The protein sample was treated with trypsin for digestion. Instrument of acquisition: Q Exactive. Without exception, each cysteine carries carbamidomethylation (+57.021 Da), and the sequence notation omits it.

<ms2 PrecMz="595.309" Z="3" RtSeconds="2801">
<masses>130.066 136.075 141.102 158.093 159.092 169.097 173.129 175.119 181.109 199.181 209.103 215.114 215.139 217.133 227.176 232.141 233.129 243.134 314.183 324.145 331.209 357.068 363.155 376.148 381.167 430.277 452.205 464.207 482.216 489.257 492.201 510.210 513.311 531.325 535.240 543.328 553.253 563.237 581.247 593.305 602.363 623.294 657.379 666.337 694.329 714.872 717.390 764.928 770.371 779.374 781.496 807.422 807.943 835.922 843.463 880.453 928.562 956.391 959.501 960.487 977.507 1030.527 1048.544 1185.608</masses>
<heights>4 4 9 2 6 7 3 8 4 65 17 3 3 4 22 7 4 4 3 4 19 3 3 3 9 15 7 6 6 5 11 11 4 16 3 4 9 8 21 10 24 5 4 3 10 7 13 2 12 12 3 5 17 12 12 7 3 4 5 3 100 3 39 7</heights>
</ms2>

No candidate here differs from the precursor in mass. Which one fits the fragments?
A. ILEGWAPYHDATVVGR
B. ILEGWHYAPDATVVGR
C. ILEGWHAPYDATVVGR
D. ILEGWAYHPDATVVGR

(C)
For the b and y ions, the match counts are 12 for A, 13 for B, 17 for C and 12 for D.

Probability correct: 0.99
Explained peaks: imm(Y) at 136.075, internal-AP-CO at 141.102, y1-NH3 at 158.093, imm(W) at 159.092, internal-AP at 169.097, y1 at 175.119, internal-HA-CO at 181.109, a2 at 199.181, internal-HA at 209.103, y2-NH3 at 215.114, internal-LE-CO at 215.139, b2 at 227.176, y2 at 232.141, internal-LE at 243.134, y3-NH3 at 314.183, internal-WH at 324.145, y3 at 331.209, internal-PYD at 376.148, internal-GWH at 381.167, y4 at 430.277, internal-GWHA at 452.205, y9++ at 489.257, internal-EGWH at 510.210, y5-H2O at 513.311, y5 at 531.325, y11++ at 593.305, y6 at 602.363, y7 at 717.390, y14-H2O++ at 770.371, y14++ at 779.374, b7 at 807.422, y15++ at 835.922, y8 at 880.453, y9-H2O at 959.501, y9-NH3 at 960.487, y9 at 977.507, y10-H2O at 1030.527, y10 at 1048.544, y11 at 1185.608